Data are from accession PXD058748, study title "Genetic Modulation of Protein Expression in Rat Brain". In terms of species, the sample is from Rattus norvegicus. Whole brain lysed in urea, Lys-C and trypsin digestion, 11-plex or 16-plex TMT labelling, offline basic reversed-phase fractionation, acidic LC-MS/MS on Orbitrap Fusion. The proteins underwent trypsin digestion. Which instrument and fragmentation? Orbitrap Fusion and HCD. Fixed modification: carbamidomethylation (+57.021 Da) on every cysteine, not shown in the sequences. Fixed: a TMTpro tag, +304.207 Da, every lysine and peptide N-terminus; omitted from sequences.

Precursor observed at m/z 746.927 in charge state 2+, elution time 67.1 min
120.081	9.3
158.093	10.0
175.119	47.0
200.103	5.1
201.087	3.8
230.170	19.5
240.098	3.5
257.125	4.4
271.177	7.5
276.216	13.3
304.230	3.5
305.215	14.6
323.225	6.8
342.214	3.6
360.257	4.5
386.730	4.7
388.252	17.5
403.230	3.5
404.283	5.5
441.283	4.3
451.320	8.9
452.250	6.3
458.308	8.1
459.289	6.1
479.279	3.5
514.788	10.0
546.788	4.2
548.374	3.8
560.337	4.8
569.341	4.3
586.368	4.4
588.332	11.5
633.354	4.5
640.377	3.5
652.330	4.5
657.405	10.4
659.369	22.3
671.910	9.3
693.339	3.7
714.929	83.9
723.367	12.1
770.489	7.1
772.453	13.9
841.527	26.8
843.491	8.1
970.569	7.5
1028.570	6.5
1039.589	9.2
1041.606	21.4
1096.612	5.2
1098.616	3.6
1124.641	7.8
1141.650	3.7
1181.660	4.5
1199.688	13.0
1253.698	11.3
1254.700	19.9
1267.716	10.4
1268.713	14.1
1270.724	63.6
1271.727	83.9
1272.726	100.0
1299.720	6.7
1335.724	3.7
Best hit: M(+15.99)AEAIAQGLIR - high
Mods: oxidation on M1
Elemental formula: C58[13C]7H114N16[15N]2O19S
Calculated monoisotopic mass: 1491.8404 Da
Intensity explained: 41%
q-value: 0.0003
From protein: Pyrroline-5-carboxylate reductase 3 (Pycr3, Q5PQJ6)
Residues: 19-29
Measured neutral mass: 1491.839 Da
Fragment assignments:
120.081	9.3 = ?
158.093	10.0 = y1-NH3
175.119	47.0 = y1
200.103	5.1 = ?
201.087	3.8 = ?
230.170	19.5 = ?
240.098	3.5 = ?
257.125	4.4 = internal AQG
271.177	7.5 = y2-NH3
276.216	13.3 = ?
304.230	3.5 = ?
305.215	14.6 = intact tag
323.225	6.8 = ?
342.214	3.6 = ?
360.257	4.5 = ?
386.730	4.7 = ?
388.252	17.5 = ?
403.230	3.5 = ?
404.283	5.5 = ?
441.283	4.3 = y4-NH3
451.320	8.9 = ?
452.250	6.3 = b1
458.308	8.1 = y4
459.289	6.1 = b2-CH4SO
479.279	3.5 = ?
514.788	10.0 = ?
546.788	4.2 = ?
548.374	3.8 = ?
560.337	4.8 = ?
569.341	4.3 = y5-NH3
586.368	4.4 = y5
588.332	11.5 = b3-CH4SO
633.354	4.5 = ?
640.377	3.5 = y6-NH3
652.330	4.5 = b3
657.405	10.4 = y6
659.369	22.3 = b4-CH4SO
671.910	9.3 = ?
693.339	3.7 = ?
714.929	83.9 = precursor-CH4SO 2+
723.367	12.1 = b4
770.489	7.1 = y7
772.453	13.9 = b5-CH4SO
841.527	26.8 = y8
843.491	8.1 = b6-CH4SO
970.569	7.5 = y9
1028.570	6.5 = b8-CH4SO
1039.589	9.2 = ?
1041.606	21.4 = y10
1096.612	5.2 = ?
1098.616	3.6 = ?
1124.641	7.8 = ?
1141.650	3.7 = b9-CH4SO
1181.660	4.5 = ?
1199.688	13.0 = ?
1253.698	11.3 = ?
1254.700	19.9 = ?
1267.716	10.4 = ?
1268.713	14.1 = ?
1270.724	63.6 = ?
1271.727	83.9 = ?
1272.726	100.0 = ?
1299.720	6.7 = ?
1335.724	3.7 = ?